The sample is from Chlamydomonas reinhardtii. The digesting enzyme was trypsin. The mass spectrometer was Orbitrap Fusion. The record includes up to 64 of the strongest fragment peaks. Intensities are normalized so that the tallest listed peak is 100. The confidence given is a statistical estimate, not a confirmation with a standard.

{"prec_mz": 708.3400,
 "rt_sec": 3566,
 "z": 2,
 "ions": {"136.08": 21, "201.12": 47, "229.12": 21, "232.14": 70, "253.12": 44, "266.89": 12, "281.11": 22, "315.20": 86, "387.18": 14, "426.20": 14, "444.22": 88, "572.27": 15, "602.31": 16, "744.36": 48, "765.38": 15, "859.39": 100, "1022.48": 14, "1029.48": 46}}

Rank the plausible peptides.
DLGTGLDTAQPDGR
Confidence: 99%

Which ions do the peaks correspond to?
a2	201.12
b2	229.12
y2	232.14
b4	387.18
b5-H2O	426.20
y4	444.22
y5	572.27
y7	744.36
y8	859.39
y10	1029.48